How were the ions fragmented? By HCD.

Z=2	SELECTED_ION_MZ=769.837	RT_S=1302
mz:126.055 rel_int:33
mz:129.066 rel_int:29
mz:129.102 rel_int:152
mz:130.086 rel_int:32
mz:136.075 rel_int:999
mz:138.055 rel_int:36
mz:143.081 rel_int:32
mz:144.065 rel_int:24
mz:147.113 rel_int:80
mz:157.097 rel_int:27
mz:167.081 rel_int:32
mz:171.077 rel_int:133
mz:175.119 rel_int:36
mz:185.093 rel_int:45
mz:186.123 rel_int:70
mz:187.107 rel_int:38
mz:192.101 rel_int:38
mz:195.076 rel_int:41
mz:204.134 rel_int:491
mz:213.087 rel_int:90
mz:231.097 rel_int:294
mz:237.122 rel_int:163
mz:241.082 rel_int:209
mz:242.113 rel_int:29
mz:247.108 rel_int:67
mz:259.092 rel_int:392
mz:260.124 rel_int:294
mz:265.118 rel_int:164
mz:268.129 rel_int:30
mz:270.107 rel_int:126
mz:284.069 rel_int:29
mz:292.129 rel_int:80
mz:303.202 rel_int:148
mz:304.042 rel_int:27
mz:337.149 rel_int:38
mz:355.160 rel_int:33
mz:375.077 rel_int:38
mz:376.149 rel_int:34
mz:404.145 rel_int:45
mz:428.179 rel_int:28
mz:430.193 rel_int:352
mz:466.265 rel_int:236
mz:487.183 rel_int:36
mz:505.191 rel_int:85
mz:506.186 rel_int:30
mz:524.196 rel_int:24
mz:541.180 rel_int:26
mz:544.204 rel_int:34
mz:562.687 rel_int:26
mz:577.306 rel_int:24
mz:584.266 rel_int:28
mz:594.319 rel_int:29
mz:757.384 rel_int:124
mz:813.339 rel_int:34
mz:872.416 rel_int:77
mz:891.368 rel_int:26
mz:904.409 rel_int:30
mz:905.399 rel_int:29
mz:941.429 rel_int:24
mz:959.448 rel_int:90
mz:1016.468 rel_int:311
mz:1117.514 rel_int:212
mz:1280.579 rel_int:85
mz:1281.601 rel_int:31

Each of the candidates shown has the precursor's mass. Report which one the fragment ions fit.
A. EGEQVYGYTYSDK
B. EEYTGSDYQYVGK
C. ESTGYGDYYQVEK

Choice B (EEYTGSDYQYVGK). b and y ions with a match: 1 for A, 12 for B and 1 for C.

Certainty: 99%
Identified fragments:
  136.075 immonium Y
  204.134 y2
  259.092 b2
  1016.468 y9
  231.097 a2
  466.265 y4
  1117.514 y10
  241.082 b2-H2O
  265.118 internal-YT
  237.122 internal-YT-CO
  129.102 y1-H2O
  303.202 y3
  757.384 y6
  959.448 y8
  505.191 b4-H2O
  1280.579 y11
  147.113 y1
  292.129 internal-YQ
  872.416 y7
  186.123 y2-H2O
  247.108 internal-YT-H2O
  404.145 b3-H2O
  187.107 y2-NH3
  130.086 y1-NH3
  594.319 y5
  157.097 internal-VG
  941.429 y8-H2O